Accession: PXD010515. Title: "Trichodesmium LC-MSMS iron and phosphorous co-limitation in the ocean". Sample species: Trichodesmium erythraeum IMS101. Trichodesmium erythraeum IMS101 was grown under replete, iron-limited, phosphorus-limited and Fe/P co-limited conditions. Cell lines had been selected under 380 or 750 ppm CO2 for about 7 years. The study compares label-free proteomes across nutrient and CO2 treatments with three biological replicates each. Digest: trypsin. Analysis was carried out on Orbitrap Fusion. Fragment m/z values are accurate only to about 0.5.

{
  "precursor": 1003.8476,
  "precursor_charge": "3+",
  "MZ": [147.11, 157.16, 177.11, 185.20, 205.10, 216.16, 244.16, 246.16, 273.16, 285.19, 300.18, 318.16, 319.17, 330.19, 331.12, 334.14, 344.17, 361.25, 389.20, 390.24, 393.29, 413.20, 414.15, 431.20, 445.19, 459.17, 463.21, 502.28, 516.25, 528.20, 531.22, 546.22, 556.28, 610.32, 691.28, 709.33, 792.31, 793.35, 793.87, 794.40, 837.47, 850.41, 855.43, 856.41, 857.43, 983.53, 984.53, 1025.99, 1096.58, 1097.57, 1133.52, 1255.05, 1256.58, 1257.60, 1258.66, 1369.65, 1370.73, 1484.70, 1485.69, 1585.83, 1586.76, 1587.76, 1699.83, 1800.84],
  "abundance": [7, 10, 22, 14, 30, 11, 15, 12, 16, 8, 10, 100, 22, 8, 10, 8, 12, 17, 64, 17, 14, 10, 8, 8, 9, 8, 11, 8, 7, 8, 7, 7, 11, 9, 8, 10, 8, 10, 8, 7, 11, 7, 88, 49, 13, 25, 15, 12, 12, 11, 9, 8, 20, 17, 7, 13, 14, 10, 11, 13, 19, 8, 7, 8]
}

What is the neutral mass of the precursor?
The expression (m/z − 1.00728) × 3 evaluates to 3008.521 Da.

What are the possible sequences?
1. GFIAIDQSQSYTLTDLC(+57.02)LKPTTYFVK: 99%

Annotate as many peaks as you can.
y1 = 147.11 | a2 = 177.11 | b2 = 205.10 | y2 = 246.16 | b3-H2O = 300.18 | b3 = 318.16 | a4 = 361.25 | b4 = 389.20 | b4 13C = 390.24 | y3 = 393.29 | b5 = 502.28 | y4 = 556.28 | y13(2+) = 793.35 | y7-H2O = 837.47 | y14(2+) = 850.41 | y7 = 855.43 | y7 13C = 856.41 | y8 = 983.53 | y8 13C = 984.53 | y17(2+) = 1025.99 | y9 = 1096.58 | y19(2+) = 1133.52 | y21(2+) = 1255.05 | y10 = 1256.58 | y10 13C = 1257.60 | y11 = 1369.65 | y12 = 1484.70 | y12 13C = 1485.69 | y13 = 1585.83

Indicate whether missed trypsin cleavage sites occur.
The peptide contains none.

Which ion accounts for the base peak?
At m/z 318.16: b3, corresponding to the first 3 residues (GFI), charge 1+.